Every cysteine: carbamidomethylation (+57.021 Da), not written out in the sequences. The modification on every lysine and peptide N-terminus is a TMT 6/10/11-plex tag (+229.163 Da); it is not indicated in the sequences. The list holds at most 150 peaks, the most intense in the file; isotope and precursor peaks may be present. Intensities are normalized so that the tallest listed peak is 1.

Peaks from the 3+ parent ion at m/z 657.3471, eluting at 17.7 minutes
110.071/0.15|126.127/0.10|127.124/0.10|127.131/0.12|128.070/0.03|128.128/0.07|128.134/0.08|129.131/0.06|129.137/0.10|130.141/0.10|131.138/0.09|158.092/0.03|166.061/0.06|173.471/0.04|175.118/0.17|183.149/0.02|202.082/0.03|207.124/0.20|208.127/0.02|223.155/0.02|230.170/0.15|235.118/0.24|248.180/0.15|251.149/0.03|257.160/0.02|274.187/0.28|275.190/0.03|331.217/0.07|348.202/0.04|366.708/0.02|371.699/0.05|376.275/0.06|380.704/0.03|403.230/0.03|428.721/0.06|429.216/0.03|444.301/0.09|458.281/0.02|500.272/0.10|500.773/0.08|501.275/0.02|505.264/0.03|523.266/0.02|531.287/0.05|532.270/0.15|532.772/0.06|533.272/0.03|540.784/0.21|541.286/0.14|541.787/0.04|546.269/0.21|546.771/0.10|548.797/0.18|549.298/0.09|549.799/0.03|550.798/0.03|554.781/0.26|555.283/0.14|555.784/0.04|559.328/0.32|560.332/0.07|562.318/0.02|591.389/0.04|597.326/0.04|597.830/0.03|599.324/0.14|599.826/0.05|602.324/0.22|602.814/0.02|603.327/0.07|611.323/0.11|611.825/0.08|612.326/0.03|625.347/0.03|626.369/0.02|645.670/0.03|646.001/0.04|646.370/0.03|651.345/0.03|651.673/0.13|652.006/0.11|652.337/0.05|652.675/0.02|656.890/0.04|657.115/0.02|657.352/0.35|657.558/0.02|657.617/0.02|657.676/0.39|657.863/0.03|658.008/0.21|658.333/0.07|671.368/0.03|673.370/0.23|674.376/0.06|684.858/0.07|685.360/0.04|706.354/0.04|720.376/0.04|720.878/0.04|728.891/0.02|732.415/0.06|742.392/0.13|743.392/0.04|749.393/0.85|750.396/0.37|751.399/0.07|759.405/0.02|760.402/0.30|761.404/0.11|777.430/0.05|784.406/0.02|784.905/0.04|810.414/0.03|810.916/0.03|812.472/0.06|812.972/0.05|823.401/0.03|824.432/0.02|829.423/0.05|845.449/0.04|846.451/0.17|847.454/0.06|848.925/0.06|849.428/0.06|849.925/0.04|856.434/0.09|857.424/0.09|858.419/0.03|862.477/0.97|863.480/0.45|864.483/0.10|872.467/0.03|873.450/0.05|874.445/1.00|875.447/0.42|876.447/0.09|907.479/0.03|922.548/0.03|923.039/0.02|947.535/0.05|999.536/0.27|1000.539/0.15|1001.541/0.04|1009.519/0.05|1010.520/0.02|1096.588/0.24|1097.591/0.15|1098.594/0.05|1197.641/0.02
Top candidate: TIDNSNPHLFAQEVR
Probability: 99%
Alternative assignments: -
Modified residues: only the fixed ones
Elemental formula: C83[13C]4H137N24[15N]O27
Theoretical neutral mass: 1969.0220 Da
Precursor mass error: -1.3 ppm
Share of listed intensity explained: 77%
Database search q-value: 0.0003
Protein: PDZ GRASP-type domain-containing protein (CTHT_0067440, G0SGT0)
Residues: 55-69
Protein's organism: Chaetomium thermophilum
Precursor neutral mass: 1969.019 Da
Order taken from the database: none
Fragment matches: 110.071 -> imm H; 126.127 -> tag reporter; 127.124 -> tag reporter; 127.131 -> tag reporter; 128.128 -> tag reporter; 128.134 -> tag reporter; 129.131 -> tag reporter; 129.137 -> tag reporter; 130.141 -> tag reporter; 131.138 -> tag reporter; 158.092 -> y1-NH3; 175.118 -> y1; 202.082 -> int NS; 207.124 -> int PH-CO; 208.127 -> int PH-CO M+1; 223.155 -> int HL-CO; 230.170 -> cleaved tag; 235.118 -> int PH; 251.149 -> int HL; 257.160 -> y2-NH3; 274.187 -> y2; 275.190 -> y2 M+1; 331.217 -> b1; 348.202 -> int PHL; 403.230 -> y3; 444.301 -> b2; 500.272 -> y8++; 500.773 -> y8++ M+1; 501.275 -> y8++ M+2; 531.287 -> y4; 546.269 -> b8-NH3++; 546.771 -> b8-NH3++ M+1; 548.797 -> y9++; 549.298 -> y9++ M+1; 549.799 -> y9++ M+2; 554.781 -> b8++; 555.283 -> b8++ M+1; 555.784 -> b8++ M+2; 559.328 -> b3; 560.332 -> b3 M+1; 602.324 -> y5; 602.814 -> b9-NH3++; 603.327 -> y5 M+1; 611.323 -> b9++; 611.825 -> b9++ M+1; 612.326 -> b9++ M+2; 651.345 -> parent-H2O+++; 651.673 -> parent-NH3+++; 652.006 -> parent-NH3+++ M+1; 652.337 -> parent-NH3+++ M+2; 652.675 -> parent-NH3+++ M+3; 673.370 -> b4; 674.376 -> b4 M+1; 684.858 -> b10++; 685.360 -> b10++ M+1; 706.354 -> y12++; 720.376 -> b11++; 720.878 -> b11++ M+1; 742.392 -> b5-H2O; 743.392 -> b5-H2O M+1; 749.393 -> y6; 750.396 -> y6 M+1; 751.399 -> y6 M+2; 760.402 -> b5; 761.404 -> b5 M+1; 784.406 -> b12++; 784.905 -> b12++ M+1; 845.449 -> y7-NH3; 846.451 -> a6; 847.454 -> a6 M+1; 848.925 -> b13++; 849.428 -> b13++ M+1; 849.925 -> b13++ M+2; 856.434 -> b6-H2O; 857.424 -> b6-NH3; 858.419 -> b6-NH3 M+1; 862.477 -> y7; 863.480 -> y7 M+1; 864.483 -> y7 M+2; 874.445 -> b6; 875.447 -> b6 M+1; 876.447 -> b6 M+2; 999.536 -> y8; 1000.539 -> y8 M+1; 1001.541 -> y8 M+2; 1096.588 -> y9; 1097.591 -> y9 M+1; 1098.594 -> y9 M+2

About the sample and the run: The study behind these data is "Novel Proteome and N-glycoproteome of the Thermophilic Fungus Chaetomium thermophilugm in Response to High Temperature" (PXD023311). Origin (species): Thermochaetoides thermophila. The protein sample was treated with trypsin for digestion. MS/MS on Q Exactive Plus, fragmentation by HCD.